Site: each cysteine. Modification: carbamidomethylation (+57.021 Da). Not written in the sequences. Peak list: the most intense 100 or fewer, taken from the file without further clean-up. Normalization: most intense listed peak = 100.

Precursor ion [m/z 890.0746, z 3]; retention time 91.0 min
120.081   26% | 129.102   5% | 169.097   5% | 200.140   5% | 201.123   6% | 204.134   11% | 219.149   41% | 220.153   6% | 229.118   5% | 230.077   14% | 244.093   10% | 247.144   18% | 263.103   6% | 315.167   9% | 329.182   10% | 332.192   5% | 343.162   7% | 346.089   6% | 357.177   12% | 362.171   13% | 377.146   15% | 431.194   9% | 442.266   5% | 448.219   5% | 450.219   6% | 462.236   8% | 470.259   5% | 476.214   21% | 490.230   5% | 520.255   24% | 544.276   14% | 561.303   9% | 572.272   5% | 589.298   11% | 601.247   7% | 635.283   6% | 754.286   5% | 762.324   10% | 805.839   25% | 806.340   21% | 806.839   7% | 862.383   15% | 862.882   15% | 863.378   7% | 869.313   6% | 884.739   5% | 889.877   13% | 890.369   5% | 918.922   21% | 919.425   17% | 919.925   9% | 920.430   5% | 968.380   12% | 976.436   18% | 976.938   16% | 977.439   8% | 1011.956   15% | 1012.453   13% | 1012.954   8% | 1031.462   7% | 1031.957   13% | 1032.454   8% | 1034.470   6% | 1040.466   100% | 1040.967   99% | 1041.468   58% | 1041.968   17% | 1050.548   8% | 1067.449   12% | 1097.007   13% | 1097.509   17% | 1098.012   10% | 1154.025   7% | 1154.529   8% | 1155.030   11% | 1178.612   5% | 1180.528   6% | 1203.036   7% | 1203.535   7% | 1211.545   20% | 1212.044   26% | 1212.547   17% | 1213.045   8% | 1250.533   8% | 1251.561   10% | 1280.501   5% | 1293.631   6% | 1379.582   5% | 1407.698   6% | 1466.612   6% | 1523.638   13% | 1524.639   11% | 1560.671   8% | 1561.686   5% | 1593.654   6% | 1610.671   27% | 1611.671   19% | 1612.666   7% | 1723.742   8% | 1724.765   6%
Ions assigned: [(204.134, "y2"), (332.192, "y3"), (520.255, "y5"), (635.283, "y6"), (1034.470, "y9"), (1250.533, "y11"), (1379.582, "y12"), (1466.612, "y13"), (1523.638, "y14"), (762.324, "y14++"), (1610.671, "y15"), (805.839, "y15++"), (1723.742, "y16"), (862.383, "y16++"), (918.922, "y17++"), (976.436, "y18++"), (1011.956, "y19++"), (1040.466, "y20++"), (1097.007, "y21++"), (1154.025, "y22++"), (1211.545, "y23++"), (247.144, "b2"), (362.171, "b3"), (476.214, "b4"), (589.298, "b5"), (129.102, "y1-H2O"), (315.167, "y3-NH3"), (1593.654, "y15-NH3"), (1031.462, "y20-H2O++"), (1031.957, "y20-NH3++"), (1203.036, "y23-NH3++"), (572.272, "b5-NH3"), (219.149, "a2"), (448.219, "a4"), (561.303, "a5"), (201.123, "LS internal"), (229.118, "DL internal"), (230.077, "N(+0.98)N internal"), (244.093, "EN internal"), (263.103, "FN(+0.98) internal"), (343.162, "N(+0.98)NI internal"), (357.177, "IGAD internal"), (377.146, "FN(+0.98)N internal"), (490.230, "FN(+0.98)NI internal"), (120.081, "imm. F"), (220.153, "a2 isotope"), (806.340, "y15++ isotope"), (806.839, "y15++ 2nd isotope"), (862.882, "y16++ isotope"), (863.378, "y16++ 2nd isotope"), (919.425, "y17++ isotope"), (919.925, "y17++ 2nd isotope"), (920.430, "y17++ 3rd isotope"), (976.938, "y18++ isotope"), (977.439, "y18++ 2nd isotope"), (1012.453, "y19++ isotope"), (1012.954, "y19++ 2nd isotope"), (1032.454, "y20-NH3++ isotope"), (1040.967, "y20++ isotope"), (1041.468, "y20++ 2nd isotope"), (1041.968, "y20++ 3rd isotope"), (1097.509, "y21++ isotope"), (1098.012, "y21++ 2nd isotope"), (1154.529, "y22++ isotope"), (1155.030, "y22++ 2nd isotope"), (1203.535, "y23-NH3++ isotope"), (1212.044, "y23++ isotope"), (1212.547, "y23++ 2nd isotope"), (1213.045, "y23++ 3rd isotope"), (1524.639, "y14 isotope"), (1611.671, "y15 isotope"), (1612.666, "y15 2nd isotope")]
Hits: {"VFN(+0.98)NIGADLLSGSESENREDGMQGK": "99%"}
PTMs: deamidation on N3; Molecular formula: C109H174N32O44S; Precursor error: -2.3 ppm; Protein match: SCY1-like protein 2 (Scyl2, Q8CFE4); Protein positions: 648-672; Precursor neutral mass: 2667.202 Da

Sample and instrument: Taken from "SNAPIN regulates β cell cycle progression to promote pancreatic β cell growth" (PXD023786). Organism: Mus musculus. Sample conditions: strain: Min6; material: pancreatic beta cell line cells; treatment: anti-Flag pull-down; extract: Flag immunoprecipitation eluate. Proteolysis was carried out with trypsin. The spectra come from Orbitrap Fusion Lumos, and fragmentation was by HCD.